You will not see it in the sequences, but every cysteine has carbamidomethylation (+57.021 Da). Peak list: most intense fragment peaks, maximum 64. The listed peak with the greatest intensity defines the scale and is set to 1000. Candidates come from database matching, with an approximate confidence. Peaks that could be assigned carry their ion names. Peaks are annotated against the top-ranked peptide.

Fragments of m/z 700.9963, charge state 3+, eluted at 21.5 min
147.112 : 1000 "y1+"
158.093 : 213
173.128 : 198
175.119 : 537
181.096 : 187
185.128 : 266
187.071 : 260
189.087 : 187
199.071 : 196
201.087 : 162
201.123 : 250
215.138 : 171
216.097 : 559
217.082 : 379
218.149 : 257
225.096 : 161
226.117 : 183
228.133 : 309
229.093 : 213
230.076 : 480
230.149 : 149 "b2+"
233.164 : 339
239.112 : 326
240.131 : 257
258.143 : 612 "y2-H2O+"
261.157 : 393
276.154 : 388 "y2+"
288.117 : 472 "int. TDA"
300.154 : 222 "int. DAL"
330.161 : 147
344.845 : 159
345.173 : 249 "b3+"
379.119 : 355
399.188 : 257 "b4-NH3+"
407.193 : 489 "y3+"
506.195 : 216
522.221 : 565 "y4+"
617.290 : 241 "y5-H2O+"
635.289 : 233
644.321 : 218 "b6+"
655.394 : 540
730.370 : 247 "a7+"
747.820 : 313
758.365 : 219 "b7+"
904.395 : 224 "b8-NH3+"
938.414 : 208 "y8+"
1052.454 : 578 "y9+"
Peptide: KTDALDNYKNDSTIDMEK - 99%
Calculated monoisotopic mass: 2099.9681 Da; Protein's organism: Plasmodium falciparum; Observed mass: 2099.967 Da; Residues whose order the peaks leave open: K1-T2, A4-D6, Y8-K9, D11-I14

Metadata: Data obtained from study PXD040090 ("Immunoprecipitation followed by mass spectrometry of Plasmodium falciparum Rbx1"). Sample source (organism): Plasmodium falciparum 3D7. Conditions of this sample: genotype: episomal PfRbx1-myc expression; treatment: Myc-Trap immunoprecipitation; extract: anti-Myc immunoprecipitate eluate. Digest: trypsin. The instrument was Q Exactive HF, and the fragmentation method was HCD.